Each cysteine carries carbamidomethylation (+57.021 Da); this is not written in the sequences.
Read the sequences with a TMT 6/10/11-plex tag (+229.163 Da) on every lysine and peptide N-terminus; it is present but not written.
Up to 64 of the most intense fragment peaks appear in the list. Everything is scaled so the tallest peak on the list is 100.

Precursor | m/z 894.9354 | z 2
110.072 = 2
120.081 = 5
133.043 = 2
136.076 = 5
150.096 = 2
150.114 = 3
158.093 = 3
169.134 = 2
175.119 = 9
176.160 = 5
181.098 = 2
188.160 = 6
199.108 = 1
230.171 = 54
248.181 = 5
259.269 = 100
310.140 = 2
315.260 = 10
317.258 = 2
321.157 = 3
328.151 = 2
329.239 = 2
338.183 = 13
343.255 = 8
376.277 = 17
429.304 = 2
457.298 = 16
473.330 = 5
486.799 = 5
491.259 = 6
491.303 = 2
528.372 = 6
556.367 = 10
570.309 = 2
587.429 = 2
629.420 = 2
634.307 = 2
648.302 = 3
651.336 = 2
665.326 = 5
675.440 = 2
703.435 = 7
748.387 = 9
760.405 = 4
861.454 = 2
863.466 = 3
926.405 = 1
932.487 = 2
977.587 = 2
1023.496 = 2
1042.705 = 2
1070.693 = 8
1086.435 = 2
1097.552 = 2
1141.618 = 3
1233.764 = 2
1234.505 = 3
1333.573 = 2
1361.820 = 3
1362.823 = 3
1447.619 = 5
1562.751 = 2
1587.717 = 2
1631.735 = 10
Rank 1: INVFCCTPTEYR
Reliability: firm
Alternatives: n/a
Modifications: only the fixed ones; Formula: C75[13C]4H122N19[15N]O23S2; Calculated mass: 1787.8538 Da; Precursor mass error: +1.4 ppm; Explained intensity: 42%; Backbone bonds with an ion: 9 of 11; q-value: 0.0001; Organism: Bacillus subtilis; Precursor neutral mass: 1787.856 Da; Order not fixed by the main ion series: P8-E10
Interpreted peaks:
120.08 imm F
133.04 imm C(cam)
136.08 imm Y
158.09 y1-NH3
175.12 y1
230.17 cleaved tag
310.14 int(PTE-H2O)
315.26 a1
321.16 y2-NH3
328.15 int(PTE)
338.18 y2
343.26 b1
429.30 a2
457.30 b2
528.37 a3
556.37 b3
648.30 y5-NH3
665.33 y5
675.44 a4
703.44 b4
863.47 b5
926.41 y7
1023.50 b6
1086.44 y8

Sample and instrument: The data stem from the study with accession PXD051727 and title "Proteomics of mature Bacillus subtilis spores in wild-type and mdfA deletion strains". The sample was obtained from Bacillus subtilis PY79. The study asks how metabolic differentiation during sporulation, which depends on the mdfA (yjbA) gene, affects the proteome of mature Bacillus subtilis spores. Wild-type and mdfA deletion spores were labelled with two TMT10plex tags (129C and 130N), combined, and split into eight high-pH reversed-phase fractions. Spores lysed in 8 M urea, reduced with TCEP, alkylated with chloroacetamide, digested with LysC and trypsin, C18 desalted, TMT10plex labelled, high-pH reversed-phase fractionated into 8 fractions; nano-UPLC C18 with Orbitrap Fusion Lumos HCD data-dependent acquisition. The sample: strain: PY79; material: mature spores; extract: high pH reversed-phase peptide fraction; fraction: 5. Digestion protease: trypsin.